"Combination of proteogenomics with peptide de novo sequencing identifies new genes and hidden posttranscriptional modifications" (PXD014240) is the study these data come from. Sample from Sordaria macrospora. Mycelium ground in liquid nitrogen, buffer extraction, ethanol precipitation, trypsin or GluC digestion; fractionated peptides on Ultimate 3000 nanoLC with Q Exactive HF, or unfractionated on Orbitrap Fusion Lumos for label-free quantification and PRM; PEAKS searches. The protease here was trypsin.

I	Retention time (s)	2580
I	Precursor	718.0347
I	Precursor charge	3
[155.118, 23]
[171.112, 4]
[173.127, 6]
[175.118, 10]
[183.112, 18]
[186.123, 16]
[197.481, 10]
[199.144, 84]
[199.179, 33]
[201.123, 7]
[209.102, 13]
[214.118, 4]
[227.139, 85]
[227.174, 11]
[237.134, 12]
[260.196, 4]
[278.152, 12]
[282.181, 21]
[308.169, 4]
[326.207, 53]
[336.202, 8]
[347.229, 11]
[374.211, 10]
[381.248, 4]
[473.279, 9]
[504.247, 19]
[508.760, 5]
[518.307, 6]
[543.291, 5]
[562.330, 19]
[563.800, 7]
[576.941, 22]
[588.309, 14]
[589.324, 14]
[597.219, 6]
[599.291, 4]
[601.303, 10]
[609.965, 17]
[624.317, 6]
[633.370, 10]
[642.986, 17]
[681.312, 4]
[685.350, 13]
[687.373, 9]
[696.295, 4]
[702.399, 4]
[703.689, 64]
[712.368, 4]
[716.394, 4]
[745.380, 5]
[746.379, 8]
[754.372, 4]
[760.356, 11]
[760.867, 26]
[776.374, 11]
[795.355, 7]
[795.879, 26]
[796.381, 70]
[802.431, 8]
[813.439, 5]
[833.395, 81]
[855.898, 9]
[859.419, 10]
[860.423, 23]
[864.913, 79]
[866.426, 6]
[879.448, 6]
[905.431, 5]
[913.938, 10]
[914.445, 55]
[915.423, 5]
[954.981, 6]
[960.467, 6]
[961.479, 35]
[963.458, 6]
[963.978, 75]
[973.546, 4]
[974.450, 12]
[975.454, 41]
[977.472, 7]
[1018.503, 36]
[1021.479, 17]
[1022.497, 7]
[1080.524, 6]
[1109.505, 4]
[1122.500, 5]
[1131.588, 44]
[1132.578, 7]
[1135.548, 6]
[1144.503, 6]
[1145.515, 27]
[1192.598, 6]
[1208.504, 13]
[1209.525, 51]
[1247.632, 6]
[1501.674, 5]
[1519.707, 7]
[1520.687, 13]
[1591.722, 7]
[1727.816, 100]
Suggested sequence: [Delta:H(2)C(2)]-TVVVHAGTDDLGKGGNEESLK 0.80
Explained peaks: 199.144 = a2, 227.139 = b2, 260.196 = y2, 308.169 = int(VHA), 326.207 = b3, 336.202 = int(VVH), 347.229 = y3, 562.330 = b5, 633.370 = b6, 712.368 = precursor-NH3^3, 760.356 = y15^2, 776.374 = y7, 795.879 = y16^2, 833.395 = y8, 855.898 = y17-NH3^2, 905.431 = y18-NH3^2, 913.938 = y18^2, 954.981 = y19-NH3^2, 961.479 = y9, 963.458 = y19^2, 1018.503 = y10, 1021.479 = b10, 1131.588 = y11, 1501.674 = y15-H2O, 1519.707 = y15, 1727.816 = y17